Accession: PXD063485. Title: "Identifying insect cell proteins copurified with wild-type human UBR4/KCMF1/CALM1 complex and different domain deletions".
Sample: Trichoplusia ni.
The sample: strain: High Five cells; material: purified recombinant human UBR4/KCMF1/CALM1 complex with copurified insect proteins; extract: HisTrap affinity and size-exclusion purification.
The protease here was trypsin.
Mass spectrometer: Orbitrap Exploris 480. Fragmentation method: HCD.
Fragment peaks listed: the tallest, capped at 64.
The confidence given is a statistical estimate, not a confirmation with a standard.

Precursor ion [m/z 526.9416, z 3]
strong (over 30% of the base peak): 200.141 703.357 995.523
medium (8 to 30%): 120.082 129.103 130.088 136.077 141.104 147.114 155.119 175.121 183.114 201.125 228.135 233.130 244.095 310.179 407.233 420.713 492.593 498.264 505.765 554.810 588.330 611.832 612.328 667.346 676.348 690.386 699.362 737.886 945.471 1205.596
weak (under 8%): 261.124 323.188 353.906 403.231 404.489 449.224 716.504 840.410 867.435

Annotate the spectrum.
120.082 immonium F | 129.103 y1-H2O+ | 130.088 y1-NH3+ | 136.077 immonium Y | 147.114 y1+ | 200.141 a2+ | 228.135 b2+ | 244.095 internal-EN | 261.124 y4-NH3++ | 310.179 y2+ | 407.233 y3+ | 498.264 y8++ | 554.810 y9++ | 611.832 y10++ | 612.328 y10++ iso1 | 667.346 y11-H2O++ | 676.348 y11++ | 995.523 y8+

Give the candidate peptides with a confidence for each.
- NIENLGFRPMPYK	99%

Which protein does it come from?
Small ribosomal subunit protein bS6m (LOC113508382, A0A7E5X3F1), residues 38 to 50.

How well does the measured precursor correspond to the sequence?
The calculated m/z equals 526.9414; accordingly, the error equals +0.3 ppm.

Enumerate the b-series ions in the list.
b2.

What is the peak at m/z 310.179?
The peak at m/z 310.179 belongs to y2+, i.e. the last 2 residues (YK), charge 1+.